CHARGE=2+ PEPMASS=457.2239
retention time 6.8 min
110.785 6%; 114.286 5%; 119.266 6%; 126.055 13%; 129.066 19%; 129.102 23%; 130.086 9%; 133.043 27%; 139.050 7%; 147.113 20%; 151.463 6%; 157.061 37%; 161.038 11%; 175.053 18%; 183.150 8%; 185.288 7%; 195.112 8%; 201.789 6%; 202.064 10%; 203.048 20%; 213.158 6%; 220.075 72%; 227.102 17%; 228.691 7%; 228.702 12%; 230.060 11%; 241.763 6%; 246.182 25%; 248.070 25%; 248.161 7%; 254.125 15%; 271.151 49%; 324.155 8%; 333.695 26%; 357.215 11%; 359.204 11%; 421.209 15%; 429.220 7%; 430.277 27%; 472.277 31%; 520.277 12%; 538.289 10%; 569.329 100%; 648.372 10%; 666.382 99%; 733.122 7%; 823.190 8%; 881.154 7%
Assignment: C(cam)SPPPEVK (confidence 99%)
Modified residues: carbamidomethylation on C1
Chemical formula: C39H64N10O13S
Mass error: -4.7 ppm
Bonds covered: 5 of 7
Fragment ions:
y1-H2O	129.102
y1-NH3	130.086
a1	133.043
y1	147.113
internal PP	195.112
a2	220.075
internal PE	227.102
b2-H2O	230.060
y2	246.182
b2	248.070
internal PPE	324.155
y6++	333.695
y3-H2O	357.215
internal PPPE	421.209
y4	472.277
internal PPPEV	520.277
y5	569.329
y6-H2O	648.372
y6	666.382

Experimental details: The digestion used trypsin. These spectra were measured on Q Exactive.